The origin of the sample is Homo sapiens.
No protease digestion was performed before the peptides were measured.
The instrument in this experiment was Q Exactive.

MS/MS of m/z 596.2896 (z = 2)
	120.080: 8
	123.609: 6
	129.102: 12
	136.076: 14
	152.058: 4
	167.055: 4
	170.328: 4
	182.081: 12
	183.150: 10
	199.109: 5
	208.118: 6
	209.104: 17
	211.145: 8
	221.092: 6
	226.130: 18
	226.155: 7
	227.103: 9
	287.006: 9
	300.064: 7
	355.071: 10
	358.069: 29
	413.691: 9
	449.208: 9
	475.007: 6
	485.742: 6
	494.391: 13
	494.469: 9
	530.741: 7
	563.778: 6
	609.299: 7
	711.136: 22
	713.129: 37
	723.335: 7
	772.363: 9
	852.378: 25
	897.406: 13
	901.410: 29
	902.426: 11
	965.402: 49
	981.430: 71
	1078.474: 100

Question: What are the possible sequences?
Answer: LPEENREAAY 99%

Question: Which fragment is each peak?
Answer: 1078.47 [y9]; 981.43 [y8]; 852.38 [y7]; 136.08 [Imm-Y]; 182.08 [y1]; 183.15 [a2]; 227.10 [int PE]; 211.15 [b2]; 609.30 [y5]; 723.34 [y6]; 530.74 [y9-H2O(2+)]; 199.11 [int PE-CO]

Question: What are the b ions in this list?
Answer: b2.

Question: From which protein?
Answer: Double-strand-break repair protein rad21 homolog (RAD21, O60216), residues 96 to 105.